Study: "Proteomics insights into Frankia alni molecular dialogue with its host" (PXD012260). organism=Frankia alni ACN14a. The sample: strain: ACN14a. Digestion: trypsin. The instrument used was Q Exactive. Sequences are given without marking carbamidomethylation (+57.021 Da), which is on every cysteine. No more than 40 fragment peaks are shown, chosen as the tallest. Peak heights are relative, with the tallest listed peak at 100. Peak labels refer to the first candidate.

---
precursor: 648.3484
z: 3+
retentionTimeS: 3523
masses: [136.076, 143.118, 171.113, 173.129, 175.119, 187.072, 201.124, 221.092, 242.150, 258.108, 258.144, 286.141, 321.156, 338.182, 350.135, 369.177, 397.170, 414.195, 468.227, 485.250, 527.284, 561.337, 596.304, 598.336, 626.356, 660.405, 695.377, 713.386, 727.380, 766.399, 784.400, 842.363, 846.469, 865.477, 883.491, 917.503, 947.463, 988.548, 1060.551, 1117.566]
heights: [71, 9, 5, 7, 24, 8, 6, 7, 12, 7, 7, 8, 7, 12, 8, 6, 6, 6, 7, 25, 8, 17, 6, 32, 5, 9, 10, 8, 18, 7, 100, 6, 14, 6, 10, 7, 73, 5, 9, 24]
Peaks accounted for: 175.119 is y1+ +R | 338.182 is y2+ +Y | 485.250 is y3+ +F | 598.336 is y4+ +I | 727.380 is y5+ +E | 784.400 is y6+ +G | 947.463 is y7+ +Y | 1060.551 is y8+ +L | 1117.566 is y9+ +G | 242.150 is b2+ +IQ | 527.284 is b5+ +EGV | 626.356 is b6+ +V | 713.386 is b7+ +S | 883.491 is b9+ +LG | 321.156 is y2-NH3+ | 468.227 is y3-NH3+ | 766.399 is y6-H2O+ | 695.377 is b7-H2O+ | 865.477 is b9-H2O+ | 143.118 is int LG-CO | 171.113 is int LG | 173.129 is int SL-CO | 187.072 is int EG | 201.124 is int SL | 221.092 is int YG | 258.108 is int QE | 258.144 is int SLG | 286.141 is int EGV | 350.135 is int YGE | 414.195 is int QEGV | 136.076 is immonium Y
Best match: IQEGVVSLGLYGEIFYR (99%)
PTMs: none; Elemental formula: C91H139N21O26; Calculated monoisotopic mass: 1942.0200 Da; Share of listed intensity explained: 88%; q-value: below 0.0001; From protein: Propionyl-CoA carboxylase beta chain (PCCase) (Propanoyl-CoA:carbon dioxide ligase) (pcc, Q0RRE6); Organism: Frankia alni
Likely co-fragmented peptide: GPADWTDVLAAGEVTTALR, 3+, precursor 648.33. Ions: 561.337 is y5+ | 660.405 is y6+ | 846.469 is y8+ | 917.503 is y9+ | 988.548 is y10+